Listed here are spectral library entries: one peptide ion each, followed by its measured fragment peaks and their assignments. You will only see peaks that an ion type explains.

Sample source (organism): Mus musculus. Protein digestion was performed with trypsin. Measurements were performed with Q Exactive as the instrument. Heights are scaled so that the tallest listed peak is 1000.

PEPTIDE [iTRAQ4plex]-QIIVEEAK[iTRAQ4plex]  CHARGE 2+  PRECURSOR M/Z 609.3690
145.108 ... 842 intact tag
229.118 ... 92 int. VE
245.172 ... 200 a1
273.168 ... 964 b1
291.214 ... 1000 y1
358.256 ... 103 a2
362.252 ... 898 y2
386.251 ... 681 b2
471.341 ... 108 a3
473.283 ... 187 y3-H2O
491.294 ... 428 y3
499.336 ... 500 b3
598.406 ... 162 b4
600.859 ... 225 prec-NH3^2
602.327 ... 124 y4-H2O
620.337 ... 586 y4
719.406 ... 732 y5
727.445 ... 87 b5
832.490 ... 529 y6
945.574 ... 371 y7
Assignment confidence: 99%

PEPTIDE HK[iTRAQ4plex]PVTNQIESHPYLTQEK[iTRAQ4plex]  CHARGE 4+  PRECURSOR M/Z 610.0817
101.071 ... 51 Q immonium
110.071 ... 1000 H immonium
136.076 ... 66 Y immonium
145.108 ... 157 intact tag
169.134 ... 306 int. PV-CO
197.103 ... 97 int. SH-CO
197.129 ... 153 int. PV
205.635 ... 130 b2^2
216.098 ... 51 int. TN
225.098 ... 85 int. SH
233.128 ... 432 int. PY-CO
235.119 ... 47 int. HP
243.109 ... 85 int. NQ
261.123 ... 284 int. PY
291.215 ... 412 y1
298.176 ... 58 int. PVT
303.696 ... 85 b4^2
336.130 ... 60 int. ESH-H2O
344.157 ... 79 int. TNQ
345.214 ... 55 b5-H2O^2
354.141 ... 48 int. ESH
374.208 ... 71 int. PYL
393.237 ... 218 b2-NH3
402.247 ... 122 y2-H2O
410.264 ... 305 b2
411.241 ... 80 b6^2
412.218 ... 69 int. PVTN
420.258 ... 345 y2
475.271 ... 294 b7^2
511.786 ... 52 y7^2
530.307 ... 83 y3-H2O
531.289 ... 223 y3-NH3
531.812 ... 65 b8^2
540.278 ... 90 int. PVTNQ
548.316 ... 153 y3
596.335 ... 72 b9^2
606.385 ... 46 b4
631.350 ... 62 y4-H2O
639.849 ... 51 b10^2
649.365 ... 544 y4
762.449 ... 377 y5
821.476 ... 61 b6
925.511 ... 174 y6
949.535 ... 70 b7
1004.555 ... 46 y7-H2O
1005.545 ... 45 y7-NH3
1022.565 ... 487 y7
Assignment confidence: 99%